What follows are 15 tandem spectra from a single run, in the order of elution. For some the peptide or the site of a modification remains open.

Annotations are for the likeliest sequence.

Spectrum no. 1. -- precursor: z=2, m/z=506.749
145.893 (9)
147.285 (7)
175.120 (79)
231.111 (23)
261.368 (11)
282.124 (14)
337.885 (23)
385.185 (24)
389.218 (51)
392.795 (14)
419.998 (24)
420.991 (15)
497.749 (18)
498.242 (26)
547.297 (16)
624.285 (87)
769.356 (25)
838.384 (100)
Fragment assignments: 175.120 y1 +R, 389.218 y3 +VD, 769.356 y6 +HQD, 385.185 y6²⁺, 624.285 b5, 838.384 b7 +VD, 497.749 parent-H2O²⁺, 498.242 parent-NH3²⁺
Likeliest peptide: SRHQDVDR
Assignment confidence: 0.60

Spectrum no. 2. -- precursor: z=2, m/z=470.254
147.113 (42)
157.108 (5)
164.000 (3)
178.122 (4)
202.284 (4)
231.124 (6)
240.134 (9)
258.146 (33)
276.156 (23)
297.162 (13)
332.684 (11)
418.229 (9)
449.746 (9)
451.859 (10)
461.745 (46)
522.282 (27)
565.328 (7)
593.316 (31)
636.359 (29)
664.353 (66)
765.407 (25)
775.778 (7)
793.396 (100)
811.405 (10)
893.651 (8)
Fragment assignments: 147.113 y1 +K, 276.156 y2 +E, 418.229 y4 +AA, 522.282 b4, 593.316 b5 +A, 297.162 b5²⁺, 664.353 b6 +A, 332.684 b6²⁺, 793.396 b7 +E, 258.146 y2-H2O, 636.359 a6, 765.407 a7, 461.745 parent-NH3²⁺
Likeliest peptide: RHVEAAEK
Assignment confidence: 0.70

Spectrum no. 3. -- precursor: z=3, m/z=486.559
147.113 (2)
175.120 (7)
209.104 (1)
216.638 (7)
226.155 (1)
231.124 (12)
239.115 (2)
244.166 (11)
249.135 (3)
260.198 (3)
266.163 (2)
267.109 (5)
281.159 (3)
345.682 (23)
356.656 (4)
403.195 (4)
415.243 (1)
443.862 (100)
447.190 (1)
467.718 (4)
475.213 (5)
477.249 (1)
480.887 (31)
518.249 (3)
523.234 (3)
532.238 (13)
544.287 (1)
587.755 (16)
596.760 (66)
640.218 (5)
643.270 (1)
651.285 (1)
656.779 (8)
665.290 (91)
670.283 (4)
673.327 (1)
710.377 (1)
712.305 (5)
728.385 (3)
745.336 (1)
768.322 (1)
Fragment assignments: 175.120 y1 +R, 216.638 y3²⁺ +TR, 281.159 y4²⁺ +E, 345.682 y5²⁺ +E, 403.195 y6²⁺ +D, 467.718 y7²⁺ +E, 532.238 y8²⁺ +E, 596.760 y9²⁺ +E, 665.290 y10²⁺ +H, 443.862 y10³⁺, 266.163 b2 +KH, 768.322 b6, 415.243 y3-NH3, 544.287 y4-NH3, 673.327 y5-NH3, 523.234 y8-H2O²⁺, 587.755 y9-H2O²⁺, 656.779 y10-NH3²⁺, 249.135 b2-NH3, 480.887 parent-NH3³⁺, 239.115 internal HE-CO, 267.109 internal HE
Likeliest peptide: KHEEEDEETRR
Assignment confidence: 0.99
Formula: C57H92N20O25 | Theoretical neutral mass: 1456.6542 Da

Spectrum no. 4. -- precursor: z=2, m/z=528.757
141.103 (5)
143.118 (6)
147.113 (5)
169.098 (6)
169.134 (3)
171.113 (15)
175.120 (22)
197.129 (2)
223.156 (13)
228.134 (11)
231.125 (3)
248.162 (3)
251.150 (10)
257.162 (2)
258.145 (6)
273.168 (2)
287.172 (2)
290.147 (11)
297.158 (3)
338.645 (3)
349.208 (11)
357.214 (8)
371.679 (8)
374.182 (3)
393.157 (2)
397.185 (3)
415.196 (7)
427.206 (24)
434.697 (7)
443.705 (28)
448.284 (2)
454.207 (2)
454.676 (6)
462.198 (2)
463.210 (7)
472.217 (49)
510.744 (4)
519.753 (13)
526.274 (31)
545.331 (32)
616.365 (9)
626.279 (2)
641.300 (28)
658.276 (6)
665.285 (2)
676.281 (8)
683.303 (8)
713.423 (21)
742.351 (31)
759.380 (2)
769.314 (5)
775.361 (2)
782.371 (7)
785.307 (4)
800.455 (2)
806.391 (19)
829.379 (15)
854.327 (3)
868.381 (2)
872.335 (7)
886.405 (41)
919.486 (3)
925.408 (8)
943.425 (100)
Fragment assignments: 175.120 y1 +R, 290.147 y2 +D, 427.206 y3 +H, 526.274 y4 +V, 641.300 y5 +D, 742.351 y6 +T, 371.679 y6²⁺, 829.379 y7 +S, 415.196 y7²⁺, 886.405 y8 +G, 443.705 y8²⁺, 943.425 y9 +G, 472.217 y9²⁺, 171.113 b2 +LG, 228.134 b3 +G, 434.697 y8-H2O²⁺, 925.408 y9-H2O, 463.210 y9-H2O²⁺, 297.158 b4-H2O, 143.118 a2, 519.753 parent-H2O²⁺
Likeliest peptide: LGGSTDVHDR
Assignment confidence: 0.99
Formula: C42H69N15O17 | Theoretical neutral mass: 1055.4996 Da

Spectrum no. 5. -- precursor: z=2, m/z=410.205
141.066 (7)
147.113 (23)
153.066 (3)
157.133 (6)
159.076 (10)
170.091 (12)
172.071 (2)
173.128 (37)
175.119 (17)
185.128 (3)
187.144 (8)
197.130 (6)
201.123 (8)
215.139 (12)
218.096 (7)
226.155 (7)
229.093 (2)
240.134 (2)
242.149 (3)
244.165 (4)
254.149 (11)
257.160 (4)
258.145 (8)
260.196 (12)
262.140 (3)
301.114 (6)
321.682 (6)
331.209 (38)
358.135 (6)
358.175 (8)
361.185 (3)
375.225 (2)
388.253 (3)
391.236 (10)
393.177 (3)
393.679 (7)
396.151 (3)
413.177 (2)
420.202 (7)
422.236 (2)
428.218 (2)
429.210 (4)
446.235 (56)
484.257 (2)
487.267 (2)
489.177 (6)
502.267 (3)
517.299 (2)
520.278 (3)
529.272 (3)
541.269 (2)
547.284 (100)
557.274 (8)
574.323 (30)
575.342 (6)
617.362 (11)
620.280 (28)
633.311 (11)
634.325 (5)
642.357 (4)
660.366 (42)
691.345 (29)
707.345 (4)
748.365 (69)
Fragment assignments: 147.113 y1 +K, 260.196 y2 +L, 391.236 y3 +M, 520.278 y4 +E, 634.325 y5 +N, 691.345 y6 +G, 748.365 y7 +G, 502.267 y4-H2O, 229.093 internal GGN, 301.114 internal GNE, 358.135 internal GGNE
Likeliest peptide: AGGNEMLK
Assignment confidence: 0.99
Formula: C33H58N10O12S | Theoretical neutral mass: 818.3956 Da

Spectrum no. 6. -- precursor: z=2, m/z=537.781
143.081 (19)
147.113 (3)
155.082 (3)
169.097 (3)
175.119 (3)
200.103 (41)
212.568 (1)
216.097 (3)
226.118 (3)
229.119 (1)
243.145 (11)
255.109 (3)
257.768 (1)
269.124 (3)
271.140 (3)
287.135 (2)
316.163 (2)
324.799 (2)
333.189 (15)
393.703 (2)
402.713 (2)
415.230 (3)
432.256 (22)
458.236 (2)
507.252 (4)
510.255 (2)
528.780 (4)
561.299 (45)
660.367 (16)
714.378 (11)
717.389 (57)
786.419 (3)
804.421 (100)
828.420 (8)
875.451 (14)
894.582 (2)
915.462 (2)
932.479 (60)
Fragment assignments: 175.119 y1 +R, 333.189 y3 +GT, 432.256 y4 +V, 561.299 y5 +E, 660.367 y6 +V, 717.389 y7 +G, 804.421 y8 +S, 402.713 y8²⁺, 875.451 y9 +A, 932.479 y10 +G, 143.081 b2 +AA, 200.103 b3 +G, 271.140 b4 +A, 316.163 y3-NH3, 415.230 y4-NH3, 243.145 a4, 528.780 parent-H2O²⁺, 216.097 internal GAS, 229.119 internal VE, 287.135 internal AGAS
Likeliest peptide: AAGASGVEVGTR
Assignment confidence: 0.99
Formula: C43H75N15O17 | Theoretical neutral mass: 1073.5465 Da

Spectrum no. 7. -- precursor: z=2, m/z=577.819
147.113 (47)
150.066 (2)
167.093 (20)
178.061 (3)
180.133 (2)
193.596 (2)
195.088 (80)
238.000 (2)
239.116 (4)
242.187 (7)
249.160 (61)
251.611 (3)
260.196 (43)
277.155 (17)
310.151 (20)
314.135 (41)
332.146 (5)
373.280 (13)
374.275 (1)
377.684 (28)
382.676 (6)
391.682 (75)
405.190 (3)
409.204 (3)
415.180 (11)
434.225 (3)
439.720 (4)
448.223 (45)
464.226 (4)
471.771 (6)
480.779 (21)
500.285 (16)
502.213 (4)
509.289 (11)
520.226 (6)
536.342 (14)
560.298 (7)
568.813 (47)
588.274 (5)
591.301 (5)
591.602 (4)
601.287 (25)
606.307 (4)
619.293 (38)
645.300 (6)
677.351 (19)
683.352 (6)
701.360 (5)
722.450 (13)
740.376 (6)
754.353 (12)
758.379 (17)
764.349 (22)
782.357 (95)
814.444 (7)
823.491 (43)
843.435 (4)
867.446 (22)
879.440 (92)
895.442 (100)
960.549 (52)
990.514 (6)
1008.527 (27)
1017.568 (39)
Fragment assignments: none made
Likeliest peptide: no confident match

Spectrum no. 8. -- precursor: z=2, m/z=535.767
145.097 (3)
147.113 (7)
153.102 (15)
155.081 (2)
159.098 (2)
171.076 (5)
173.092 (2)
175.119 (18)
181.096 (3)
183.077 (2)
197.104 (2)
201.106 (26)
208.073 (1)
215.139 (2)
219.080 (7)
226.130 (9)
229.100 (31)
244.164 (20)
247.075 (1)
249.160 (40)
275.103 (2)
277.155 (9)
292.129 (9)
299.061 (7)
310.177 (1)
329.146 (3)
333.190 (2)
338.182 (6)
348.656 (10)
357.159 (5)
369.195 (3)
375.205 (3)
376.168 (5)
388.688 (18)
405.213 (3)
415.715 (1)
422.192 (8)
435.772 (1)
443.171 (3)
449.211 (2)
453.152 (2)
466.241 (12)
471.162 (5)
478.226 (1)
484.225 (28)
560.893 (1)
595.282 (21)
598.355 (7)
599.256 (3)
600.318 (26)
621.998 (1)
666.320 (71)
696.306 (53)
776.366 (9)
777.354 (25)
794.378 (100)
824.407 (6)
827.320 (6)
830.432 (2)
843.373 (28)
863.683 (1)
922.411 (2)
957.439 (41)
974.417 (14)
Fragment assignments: 175.119 y1 +R, 338.182 y2 +Y, 466.241 y3 +Q, 595.282 y4 +E, 666.320 y5 +A, 794.378 y6 +Q, 957.439 y7 +Y, 277.155 b2 +IY, 405.213 b3 +Q, 449.211 y3-NH3, 776.366 y6-H2O, 777.354 y6-NH3, 388.688 y6-H2O²⁺, 249.160 a2, 292.129 internal YQ, 329.146 internal QAE
Likeliest peptide: IYQAEQYR
Assignment confidence: 0.99
Formula: C48H71N13O15 | Theoretical neutral mass: 1069.5193 Da

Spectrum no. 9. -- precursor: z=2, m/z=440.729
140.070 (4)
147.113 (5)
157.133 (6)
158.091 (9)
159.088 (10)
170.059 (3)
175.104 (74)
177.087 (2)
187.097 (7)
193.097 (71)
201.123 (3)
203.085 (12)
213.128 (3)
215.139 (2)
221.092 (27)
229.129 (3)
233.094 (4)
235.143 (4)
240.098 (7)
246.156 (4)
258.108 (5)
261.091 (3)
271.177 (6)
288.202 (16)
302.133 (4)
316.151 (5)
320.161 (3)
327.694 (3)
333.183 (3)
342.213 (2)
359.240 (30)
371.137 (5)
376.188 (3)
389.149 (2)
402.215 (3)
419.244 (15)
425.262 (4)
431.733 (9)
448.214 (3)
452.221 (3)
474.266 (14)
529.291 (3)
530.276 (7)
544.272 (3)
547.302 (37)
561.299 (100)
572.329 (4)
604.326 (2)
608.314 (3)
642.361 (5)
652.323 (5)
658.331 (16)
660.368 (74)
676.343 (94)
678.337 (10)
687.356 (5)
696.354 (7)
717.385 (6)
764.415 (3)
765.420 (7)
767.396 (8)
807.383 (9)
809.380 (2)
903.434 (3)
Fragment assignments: 246.156 y2 +AR, 359.240 y3 +L, 474.266 y4 +D, 561.299 y5 +S, 660.368 y6 +V, 221.092 b2 +GY, 320.161 b3 +V, 158.091 y1-NH3, 229.129 y2-NH3, 342.213 y3-NH3, 544.272 y5-NH3, 642.361 y6-H2O, 193.097 a2, 302.133 internal VSD, 316.151 internal SDL
Likeliest peptide: GYVSDLAR
Assignment confidence: 0.90
Formula: C38H61N11O13 | Theoretical neutral mass: 879.4450 Da

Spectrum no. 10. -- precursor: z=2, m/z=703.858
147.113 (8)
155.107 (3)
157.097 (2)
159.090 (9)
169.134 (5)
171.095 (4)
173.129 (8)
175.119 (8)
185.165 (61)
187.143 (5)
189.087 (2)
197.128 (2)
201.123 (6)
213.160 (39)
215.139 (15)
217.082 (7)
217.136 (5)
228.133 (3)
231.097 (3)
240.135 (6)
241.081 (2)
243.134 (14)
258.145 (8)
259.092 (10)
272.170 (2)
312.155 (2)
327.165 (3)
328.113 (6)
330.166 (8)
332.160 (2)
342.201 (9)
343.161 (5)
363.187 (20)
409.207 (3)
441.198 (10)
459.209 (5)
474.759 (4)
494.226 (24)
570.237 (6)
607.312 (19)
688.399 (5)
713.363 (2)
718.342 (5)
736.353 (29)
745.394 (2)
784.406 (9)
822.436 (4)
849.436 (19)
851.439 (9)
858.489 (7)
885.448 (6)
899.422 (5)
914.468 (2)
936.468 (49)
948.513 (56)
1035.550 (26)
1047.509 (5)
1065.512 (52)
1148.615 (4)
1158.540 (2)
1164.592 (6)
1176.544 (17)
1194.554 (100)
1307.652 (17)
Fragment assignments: 147.113 y1 +K, 363.187 y3 +SE, 494.226 y4 +M, 607.312 y5 +I, 736.353 y6 +E, 849.436 y7 +L, 936.468 y8 +S, 1065.512 y9 +E, 1194.554 y10 +E, 213.160 b2 +VL, 342.201 b3 +E, 258.145 y2-H2O, 718.342 y6-H2O, 1047.509 y9-H2O, 1176.544 y10-H2O, 185.165 a2, 173.129 internal SL-CO, 189.087 internal ES-CO, 201.123 internal SL, 215.139 internal LE-CO, 217.082 internal ES, 231.097 internal EE-CO, 241.081 internal EE-H2O, 243.134 internal LE, 259.092 internal EE, 312.155 internal ESL-H2O, 330.166 internal ESL, 459.209 internal LEES
Likeliest peptide: VLEESLEIMSEK
Assignment confidence: 0.99
Formula: C60H103N13O23S | Theoretical neutral mass: 1405.7010 Da

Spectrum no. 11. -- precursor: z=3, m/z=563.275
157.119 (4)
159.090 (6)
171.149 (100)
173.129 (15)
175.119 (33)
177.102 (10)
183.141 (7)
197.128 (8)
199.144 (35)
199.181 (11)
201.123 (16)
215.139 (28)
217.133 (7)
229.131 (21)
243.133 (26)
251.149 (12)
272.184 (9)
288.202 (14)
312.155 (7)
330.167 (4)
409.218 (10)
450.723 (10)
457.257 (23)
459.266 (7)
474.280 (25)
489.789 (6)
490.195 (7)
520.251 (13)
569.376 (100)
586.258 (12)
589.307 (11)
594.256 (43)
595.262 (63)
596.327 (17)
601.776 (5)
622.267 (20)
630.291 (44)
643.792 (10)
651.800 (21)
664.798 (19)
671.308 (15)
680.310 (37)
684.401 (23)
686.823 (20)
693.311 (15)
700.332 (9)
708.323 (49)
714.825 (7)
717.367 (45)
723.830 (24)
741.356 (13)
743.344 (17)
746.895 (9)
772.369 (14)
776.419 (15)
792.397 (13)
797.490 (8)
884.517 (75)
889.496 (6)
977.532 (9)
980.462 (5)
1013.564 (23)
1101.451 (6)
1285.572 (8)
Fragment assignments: none made
Likeliest peptide: unassigned

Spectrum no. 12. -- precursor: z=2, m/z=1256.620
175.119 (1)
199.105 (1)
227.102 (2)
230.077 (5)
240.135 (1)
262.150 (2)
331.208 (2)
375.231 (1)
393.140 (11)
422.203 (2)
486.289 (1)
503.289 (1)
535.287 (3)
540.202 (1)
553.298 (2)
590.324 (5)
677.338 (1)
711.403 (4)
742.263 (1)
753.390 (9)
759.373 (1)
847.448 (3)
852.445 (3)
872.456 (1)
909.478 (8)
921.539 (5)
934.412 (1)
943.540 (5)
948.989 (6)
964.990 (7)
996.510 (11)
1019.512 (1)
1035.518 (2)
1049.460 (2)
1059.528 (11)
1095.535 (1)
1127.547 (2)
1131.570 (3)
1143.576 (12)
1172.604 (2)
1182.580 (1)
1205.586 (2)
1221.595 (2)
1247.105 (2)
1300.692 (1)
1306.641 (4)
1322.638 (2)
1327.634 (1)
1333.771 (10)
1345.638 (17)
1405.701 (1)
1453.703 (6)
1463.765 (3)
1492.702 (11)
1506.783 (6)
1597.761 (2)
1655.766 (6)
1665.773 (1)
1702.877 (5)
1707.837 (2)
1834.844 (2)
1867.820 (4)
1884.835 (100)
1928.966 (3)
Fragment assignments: 590.324 y6, 677.338 y7 +S, 847.448 y9 +GL, 1059.528 y11 +PD, 1172.604 y12 +I, 1300.692 y13 +K, 1463.765 y14 +Y, 1707.837 y16 +ED, 934.412 b8, 1049.460 b9 +D, 1453.703 b12 +YKI, 1665.773 b14 +PD, 240.135 b3-H2O
Likeliest peptide: ASVFWDVEDYKIPDGLSAGEVSK
Assignment confidence: 0.90
Formula: C114H170N26O38 | Theoretical neutral mass: 2511.2169 Da

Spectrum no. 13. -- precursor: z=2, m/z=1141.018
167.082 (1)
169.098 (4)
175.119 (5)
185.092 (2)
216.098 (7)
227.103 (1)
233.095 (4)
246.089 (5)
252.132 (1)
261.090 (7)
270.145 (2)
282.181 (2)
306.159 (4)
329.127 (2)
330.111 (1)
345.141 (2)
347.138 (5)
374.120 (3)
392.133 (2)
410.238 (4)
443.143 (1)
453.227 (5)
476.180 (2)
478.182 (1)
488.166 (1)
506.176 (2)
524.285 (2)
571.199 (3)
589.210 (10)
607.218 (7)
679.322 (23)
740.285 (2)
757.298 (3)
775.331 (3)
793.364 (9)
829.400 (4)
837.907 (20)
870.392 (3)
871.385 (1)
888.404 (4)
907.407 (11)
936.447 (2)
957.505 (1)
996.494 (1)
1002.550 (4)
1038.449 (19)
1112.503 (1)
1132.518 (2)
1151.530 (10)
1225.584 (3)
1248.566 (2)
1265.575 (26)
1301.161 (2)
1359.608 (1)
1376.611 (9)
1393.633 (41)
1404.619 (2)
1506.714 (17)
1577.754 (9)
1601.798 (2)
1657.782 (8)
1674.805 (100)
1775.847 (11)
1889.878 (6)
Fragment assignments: 175.119 y1 +R, 306.159 y2 +M, 453.227 y3 +F, 679.322 y5 +PE, 793.364 y6 +N, 907.407 y7 +N, 1038.449 y8 +M, 1151.530 y9 +L, 1265.575 y10 +N, 1393.633 y11 +Q, 1506.714 y12 +I, 1577.754 y13 +A, 1674.805 y14 +P, 837.907 y14²⁺, 1775.847 y15 +T, 261.090 b2 +EM, 392.133 b3 +M, 506.176 b4 +N, 607.218 b5 +T, 1376.611 y11-NH3, 1657.782 y14-NH3, 829.400 y14-NH3²⁺, 936.447 y16-H2O²⁺, 374.120 b3-H2O, 488.166 b4-H2O, 589.210 b5-H2O, 757.298 b7-H2O, 870.392 b8-H2O, 233.095 a2, 169.098 internal PA, 216.098 internal NT, 227.103 internal PE, 246.089 internal MN, 252.132 internal TPA-H2O, 270.145 internal TPA, 282.181 internal PAI, 329.127 internal MNT-H2O, 347.138 internal MNT, 410.238 internal PAIQ, 524.285 internal PAIQN
Likeliest peptide: EMMNTPAIQNLMNNPEFMR
Assignment confidence: 0.99
Formula: C95H153N27O30S4 | Theoretical neutral mass: 2280.0160 Da

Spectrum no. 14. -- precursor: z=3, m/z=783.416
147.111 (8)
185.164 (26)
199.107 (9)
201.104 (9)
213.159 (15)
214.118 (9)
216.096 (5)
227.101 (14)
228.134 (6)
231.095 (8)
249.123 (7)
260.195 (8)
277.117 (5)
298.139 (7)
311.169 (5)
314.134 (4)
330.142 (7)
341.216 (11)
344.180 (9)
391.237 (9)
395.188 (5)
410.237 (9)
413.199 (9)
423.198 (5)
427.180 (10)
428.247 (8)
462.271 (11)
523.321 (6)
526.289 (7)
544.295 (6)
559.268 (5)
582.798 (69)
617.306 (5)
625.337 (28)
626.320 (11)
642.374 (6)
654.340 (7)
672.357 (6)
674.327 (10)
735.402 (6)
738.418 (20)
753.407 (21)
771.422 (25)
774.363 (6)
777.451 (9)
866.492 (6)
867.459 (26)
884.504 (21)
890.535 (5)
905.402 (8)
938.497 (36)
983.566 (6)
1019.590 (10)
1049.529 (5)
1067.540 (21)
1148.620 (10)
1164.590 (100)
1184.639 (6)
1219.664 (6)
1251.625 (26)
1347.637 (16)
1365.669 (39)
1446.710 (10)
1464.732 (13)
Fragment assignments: 147.111 y1 +K, 260.195 y2 +L, 391.237 y3 +M, 462.271 y4 +A, 625.337 y5 +Y, 738.418 y6 +I, 867.459 y7 +E, 938.497 y8 +A, 1067.540 y9 +E, 1164.590 y10 +P, 582.798 y10²⁺, 1251.625 y11 +S, 626.320 y11²⁺, 1365.669 y12 +N, 1464.732 y13 +V, 213.159 b2 +IV, 341.216 b3 +Q, 428.247 b4 +S, 642.374 b6 +LT, 771.422 b7 +E, 884.504 b8 +I, 983.566 b9 +V, 1184.639 b11 +NS, 1049.529 y9-H2O, 617.306 y11-H2O²⁺, 674.327 y12-H2O²⁺, 1446.710 y13-H2O, 410.237 b4-H2O, 523.321 b5-H2O, 753.407 b7-H2O, 866.492 b8-H2O, 185.164 a2, 199.107 internal PE-CO, 214.118 internal VN, 216.096 internal QS, 227.101 internal PE, 228.134 internal VQ, 231.095 internal TE, 298.139 internal PEA, 314.134 internal SPE, 344.180 internal LTE, 427.180 internal PEAE
Likeliest peptide: IVQSLTEIVNSPEAEIYAMLK
Assignment confidence: 0.99
Formula: C105H174N24O34S | Theoretical neutral mass: 2347.2345 Da

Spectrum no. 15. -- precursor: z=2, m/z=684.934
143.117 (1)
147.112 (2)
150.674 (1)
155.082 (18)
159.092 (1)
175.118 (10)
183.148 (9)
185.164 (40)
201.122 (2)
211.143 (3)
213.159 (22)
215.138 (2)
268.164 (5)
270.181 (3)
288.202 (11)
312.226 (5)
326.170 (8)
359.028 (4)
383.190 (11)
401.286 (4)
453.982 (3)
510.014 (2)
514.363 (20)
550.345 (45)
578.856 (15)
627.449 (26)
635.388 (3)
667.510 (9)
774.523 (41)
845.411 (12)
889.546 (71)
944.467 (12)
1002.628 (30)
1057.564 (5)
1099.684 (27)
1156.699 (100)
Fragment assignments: none made
Likeliest peptide: unidentified

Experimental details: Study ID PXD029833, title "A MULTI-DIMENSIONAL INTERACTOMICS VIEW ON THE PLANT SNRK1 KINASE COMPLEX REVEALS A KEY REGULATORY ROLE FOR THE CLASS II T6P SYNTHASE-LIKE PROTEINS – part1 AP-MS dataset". Species of origin: Arabidopsis thaliana. The protein sample was treated with trypsin for digestion.